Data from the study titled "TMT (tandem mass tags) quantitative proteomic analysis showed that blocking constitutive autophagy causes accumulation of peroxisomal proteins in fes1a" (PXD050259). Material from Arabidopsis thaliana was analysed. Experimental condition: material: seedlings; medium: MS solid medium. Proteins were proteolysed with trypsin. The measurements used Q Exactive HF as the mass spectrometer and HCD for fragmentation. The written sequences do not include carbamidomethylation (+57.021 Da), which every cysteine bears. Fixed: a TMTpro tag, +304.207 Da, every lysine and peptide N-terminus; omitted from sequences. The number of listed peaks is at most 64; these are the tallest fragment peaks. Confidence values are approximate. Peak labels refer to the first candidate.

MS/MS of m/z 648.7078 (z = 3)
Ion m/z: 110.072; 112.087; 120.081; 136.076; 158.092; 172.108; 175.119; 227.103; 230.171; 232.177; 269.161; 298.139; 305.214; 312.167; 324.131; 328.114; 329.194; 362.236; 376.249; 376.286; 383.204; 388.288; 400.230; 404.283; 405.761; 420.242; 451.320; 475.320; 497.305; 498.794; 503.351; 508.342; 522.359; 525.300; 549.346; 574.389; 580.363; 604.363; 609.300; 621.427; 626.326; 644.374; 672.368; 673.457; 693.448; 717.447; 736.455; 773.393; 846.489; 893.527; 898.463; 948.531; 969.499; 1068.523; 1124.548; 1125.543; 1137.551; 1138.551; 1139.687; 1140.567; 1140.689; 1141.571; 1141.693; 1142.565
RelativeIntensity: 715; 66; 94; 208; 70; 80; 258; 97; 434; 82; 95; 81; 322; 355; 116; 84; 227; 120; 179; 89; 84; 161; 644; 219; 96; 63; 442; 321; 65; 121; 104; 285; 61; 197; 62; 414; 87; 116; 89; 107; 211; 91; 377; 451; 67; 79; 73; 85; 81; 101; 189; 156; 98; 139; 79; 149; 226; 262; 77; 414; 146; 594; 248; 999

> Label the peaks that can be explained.
110.072 (imm. H); 305.214 (intact tag); 324.131 (internal HAD); 328.114 (internal DPD); 376.249 (b1); 405.761 (b5++); 451.320 (y1); 475.320 (b2); 498.794 (b7++); 508.342 (y2); 574.389 (b3); 621.427 (y3); 673.457 (b4); 736.455 (y4); 948.531 (y6)

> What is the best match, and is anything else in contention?
AVVVHADPDDLGK
Match confidence: confident
Likely also present: GYFPEAPGR, charge 2, m/z 649.35; its peaks: 175.119 (y1); 329.194 (y3); 400.230 (y4); 525.300 (b2); 626.326 (y6); 672.368 (b3); 773.393 (y7); 898.463 (b5); 969.499 (b6)